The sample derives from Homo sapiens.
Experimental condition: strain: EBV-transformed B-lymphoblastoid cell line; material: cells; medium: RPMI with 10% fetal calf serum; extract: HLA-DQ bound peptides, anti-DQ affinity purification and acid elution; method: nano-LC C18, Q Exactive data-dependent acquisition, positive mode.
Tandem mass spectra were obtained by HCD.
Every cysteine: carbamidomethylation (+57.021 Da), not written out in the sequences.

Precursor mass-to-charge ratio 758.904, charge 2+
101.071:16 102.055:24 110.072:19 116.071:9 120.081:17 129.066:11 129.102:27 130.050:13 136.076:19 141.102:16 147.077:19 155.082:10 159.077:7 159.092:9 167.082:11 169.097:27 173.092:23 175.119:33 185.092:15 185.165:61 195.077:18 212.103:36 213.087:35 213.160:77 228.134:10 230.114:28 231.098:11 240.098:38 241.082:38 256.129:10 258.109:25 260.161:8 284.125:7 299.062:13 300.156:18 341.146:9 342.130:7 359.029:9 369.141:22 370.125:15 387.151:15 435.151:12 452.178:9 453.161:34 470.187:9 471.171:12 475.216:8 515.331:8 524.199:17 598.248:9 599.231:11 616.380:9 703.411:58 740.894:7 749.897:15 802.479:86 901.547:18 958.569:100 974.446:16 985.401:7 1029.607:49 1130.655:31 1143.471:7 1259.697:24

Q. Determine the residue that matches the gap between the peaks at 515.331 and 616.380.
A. Subtraction gives 101.049, which matches the residue mass of threonine (T) (101.048).

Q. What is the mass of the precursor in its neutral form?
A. Mass (neutral) 1515.793 Da, computed as (m/z − 1.00728) × 2.

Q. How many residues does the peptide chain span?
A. It has 14 residues.

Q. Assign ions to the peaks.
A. y1+ +R = 175.119, y4+ +NLI = 515.331, y5+ +T = 616.380, y6+ +S = 703.411, y7+ +V = 802.479, y8+ +V = 901.547, y9+ +G = 958.569, y10+ +A = 1029.607, y11+ +T = 1130.655, y12+ +E = 1259.697, b2+ +QE = 258.109, b3+ +E = 387.151, b2-H2O+ = 240.098, b2-NH3+ = 241.082, b3-H2O+ = 369.141, b3-NH3+ = 370.125, b4-H2O+ = 470.187, b4-NH3+ = 471.171, b6-H2O+ = 598.248, b6-NH3+ = 599.231, a1+ = 101.071, a2+ = 230.114, precursor-H2O++ = 749.897, internal AG = 129.066, internal TA-H2O = 155.082, internal TA = 173.092, internal ET-H2O = 213.087, internal NL = 228.134, internal ET = 231.098, imm E = 102.055

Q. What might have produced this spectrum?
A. QEETAGVVSTNLIR, confident, 99%

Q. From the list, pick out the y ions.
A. y1, y4, y5, y6, y7, y8, y9, y10, y11 and y12.

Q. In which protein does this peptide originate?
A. HLA class II histocompatibility antigen, DP beta 1 chain (HLA-DPB1, P04440), residues 163 to 176.